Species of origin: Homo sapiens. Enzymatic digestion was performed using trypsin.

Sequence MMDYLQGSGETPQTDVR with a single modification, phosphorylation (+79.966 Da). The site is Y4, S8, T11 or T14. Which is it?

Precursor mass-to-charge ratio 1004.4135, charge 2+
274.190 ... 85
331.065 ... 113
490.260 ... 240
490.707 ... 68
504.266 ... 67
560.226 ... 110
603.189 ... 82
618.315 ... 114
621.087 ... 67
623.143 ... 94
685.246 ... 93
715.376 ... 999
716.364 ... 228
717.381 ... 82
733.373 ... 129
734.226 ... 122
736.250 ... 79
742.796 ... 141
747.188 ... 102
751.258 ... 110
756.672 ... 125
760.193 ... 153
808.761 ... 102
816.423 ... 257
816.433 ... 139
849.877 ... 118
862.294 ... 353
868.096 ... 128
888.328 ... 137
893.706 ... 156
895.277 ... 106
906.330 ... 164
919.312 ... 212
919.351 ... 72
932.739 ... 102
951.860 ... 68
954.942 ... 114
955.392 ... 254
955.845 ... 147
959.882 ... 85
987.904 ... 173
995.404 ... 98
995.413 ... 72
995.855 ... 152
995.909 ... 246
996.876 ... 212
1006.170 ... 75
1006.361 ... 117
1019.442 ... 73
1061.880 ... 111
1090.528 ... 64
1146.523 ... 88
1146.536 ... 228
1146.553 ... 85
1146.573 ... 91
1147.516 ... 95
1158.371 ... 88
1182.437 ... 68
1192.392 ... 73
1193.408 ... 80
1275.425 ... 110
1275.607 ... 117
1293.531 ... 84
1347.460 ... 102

The site of modification is Y4; the peptide is MMDY(ph)LQGSGETPQTDVR. b6 at 862.294, b7 at 919.312 and y11 at 1146.536 can be matched with the modification on Y4, but not with it on S8. For y7 at 816.423, b6 at 862.294 and y11 at 1146.536, Y4 gives a match and placement on T11 gives none. The assignment to Y4 agrees with y6 at 715.376, y7 at 816.423 and b6 at 862.294, while the assignment to T14 does not.

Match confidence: 99%
Interpreted peaks:
| m/z | ion |
|---|---|
| 715.376 | y6 |
| 862.294 | b6 |
| 816.423 | y7 |
| 995.909 | p-NH3++ |
| 490.260 | y4 |
| 1146.536 | y11 |
| 919.312 | b7 |
| 734.226 | b5 |
| 1006.361 | b8 |
| 618.315 | y5 |
| 1275.425 | b11-H2O |
| 995.404 | p-H2O++ |
| 274.190 | y2 |
| 603.189 | MDY(ph)L internal |
| 1192.392 | b10 |